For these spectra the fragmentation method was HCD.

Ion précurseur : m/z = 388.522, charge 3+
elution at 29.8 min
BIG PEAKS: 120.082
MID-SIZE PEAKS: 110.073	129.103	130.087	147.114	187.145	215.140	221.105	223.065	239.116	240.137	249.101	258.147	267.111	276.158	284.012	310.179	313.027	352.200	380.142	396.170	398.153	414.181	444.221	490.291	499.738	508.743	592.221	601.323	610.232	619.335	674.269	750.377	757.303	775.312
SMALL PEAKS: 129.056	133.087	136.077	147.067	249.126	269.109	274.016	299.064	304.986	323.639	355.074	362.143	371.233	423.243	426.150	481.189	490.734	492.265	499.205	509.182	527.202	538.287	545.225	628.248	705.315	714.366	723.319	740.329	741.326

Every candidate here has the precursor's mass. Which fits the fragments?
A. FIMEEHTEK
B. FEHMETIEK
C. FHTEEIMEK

B fits best.

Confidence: high, 99%
Fragment ions:
m/z 110.073: Imm-H
m/z 120.082: Imm-F
m/z 129.103: y1-18
m/z 130.087: y1-17
m/z 147.114: y1
m/z 187.145: int(TI-28)
m/z 215.140: int(TI)
m/z 239.116: int(EH-28)
m/z 249.101: int(EH-18)
m/z 249.126: a2
m/z 258.147: y2-18
m/z 267.111: int(EH)
m/z 269.109: int(HM)
m/z 276.158: y2
m/z 362.143: int(MET)
m/z 371.233: y3-18
m/z 380.142: int(EHM-18)
m/z 396.170: b3-18
m/z 398.153: int(EHM)
m/z 414.181: b3
m/z 444.221: y7^2
m/z 490.291: y4
m/z 499.738: y8-18^2
m/z 508.743: y8^2
m/z 545.225: b4
m/z 601.323: y5-18
m/z 619.335: y5
m/z 674.269: b5
m/z 750.377: y6
m/z 757.303: b6-18
m/z 775.312: b6